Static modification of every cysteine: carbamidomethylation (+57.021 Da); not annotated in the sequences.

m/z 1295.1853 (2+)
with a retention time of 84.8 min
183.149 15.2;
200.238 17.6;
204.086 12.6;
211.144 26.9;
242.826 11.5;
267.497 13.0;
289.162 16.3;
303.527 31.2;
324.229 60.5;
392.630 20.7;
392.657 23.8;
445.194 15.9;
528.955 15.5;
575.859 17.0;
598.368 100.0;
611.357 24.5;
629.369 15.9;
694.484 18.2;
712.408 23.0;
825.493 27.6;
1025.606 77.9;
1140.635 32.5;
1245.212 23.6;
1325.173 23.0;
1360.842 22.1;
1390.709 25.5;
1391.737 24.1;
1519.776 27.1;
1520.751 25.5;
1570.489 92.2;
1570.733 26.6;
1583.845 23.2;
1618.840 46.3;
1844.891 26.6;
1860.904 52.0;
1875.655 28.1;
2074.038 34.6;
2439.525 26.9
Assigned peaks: int. PL-CO (183.149), int. PL (211.144), y2+ (289.162), int. PLL (324.229), y5+ (598.368), b6-H2O+ (611.357), b6+ (629.369), y6+ (712.408), y7+ (825.493), y9+ (1025.606), y10+ (1140.635), y13+ (1519.776), y14+ (1618.840), y16-NH3+ (1844.891), b17-NH3+ (1860.904)
Ranking:
* FGTPLLVQDVESYDSILNPVLNR (0.90)
Modifications: none
Mass error: +2.9 ppm
Share of listed intensity explained: 50%
Bond coverage: 9 of 22
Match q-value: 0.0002
Measured neutral mass: 2588.356 Da
Order taken from the database: F1-L6, V7-D9, E11-Y13, S15-I16, P19-L21, N22-R23

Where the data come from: The sample originates from Schistosoma mansoni. Conditions of this sample: material: esophageal fragment; time: adult, 45 days after mouse infection. Protease used: trypsin.